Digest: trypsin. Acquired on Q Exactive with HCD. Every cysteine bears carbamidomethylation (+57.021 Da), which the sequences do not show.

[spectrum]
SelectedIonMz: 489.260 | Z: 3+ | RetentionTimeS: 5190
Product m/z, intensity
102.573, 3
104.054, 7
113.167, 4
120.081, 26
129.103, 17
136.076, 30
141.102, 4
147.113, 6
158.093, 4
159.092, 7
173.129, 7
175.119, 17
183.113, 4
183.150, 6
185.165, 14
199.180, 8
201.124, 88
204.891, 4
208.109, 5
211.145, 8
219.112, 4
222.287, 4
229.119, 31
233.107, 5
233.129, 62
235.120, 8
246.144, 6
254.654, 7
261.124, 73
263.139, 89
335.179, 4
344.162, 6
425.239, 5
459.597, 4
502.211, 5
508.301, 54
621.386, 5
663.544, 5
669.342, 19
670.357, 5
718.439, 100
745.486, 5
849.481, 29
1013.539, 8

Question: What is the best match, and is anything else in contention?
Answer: DLQPYMPLPHVR [high, 99%]

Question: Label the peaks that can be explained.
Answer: 104.054 is immonium M, 136.076 is immonium Y, 158.093 is y1-NH3, 175.119 is y1, 183.150 is int(PL-CO), 201.124 is a2, 211.145 is int(PL), 229.119 is b2, 233.129 is int(PY-CO), 235.120 is int(PH), 246.144 is y4-NH3++, 254.654 is y4++, 261.124 is int(PY), 425.239 is y7++, 508.301 is y4, 621.386 is y5, 718.439 is y6, 849.481 is y7